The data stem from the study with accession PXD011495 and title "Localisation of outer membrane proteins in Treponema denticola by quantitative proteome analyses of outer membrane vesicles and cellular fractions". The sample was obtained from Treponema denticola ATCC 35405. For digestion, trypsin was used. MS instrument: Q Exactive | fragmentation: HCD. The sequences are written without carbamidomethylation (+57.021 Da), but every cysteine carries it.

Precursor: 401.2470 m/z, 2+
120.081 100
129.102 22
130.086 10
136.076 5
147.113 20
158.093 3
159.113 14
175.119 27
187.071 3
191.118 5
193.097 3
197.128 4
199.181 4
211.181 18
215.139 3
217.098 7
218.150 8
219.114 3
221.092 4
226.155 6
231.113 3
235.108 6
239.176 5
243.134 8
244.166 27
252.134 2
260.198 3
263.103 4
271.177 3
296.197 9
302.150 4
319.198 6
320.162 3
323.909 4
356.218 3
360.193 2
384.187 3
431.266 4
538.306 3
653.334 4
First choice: [+26.0157]-VLGYVPK [high, 85%]
PTMs: an acetaldehyde adduct on the N-terminus; Calculated monoisotopic mass: 800.4796 Da; Intensity explained: 34%; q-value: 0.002; From protein: Phosphoribulokinase/uridine kinase family protein (TDE_2289, Q73KC9); Protein positions: 310-316; Taxon: Treponema denticola; Observed mass: 800.479 Da; Order not fixed by the main ion series: V1-L2, Y4-V5
Matched peaks: y2 = 244.17; y1-H2O = 129.10; y1 = 147.11; a2 = 211.18; y1-NH3 = 130.09; b3 = 296.20; y2-H2O = 226.16; b2 = 239.18; immonium Y = 136.08; internal GYV = 320.16; internal YVP = 360.19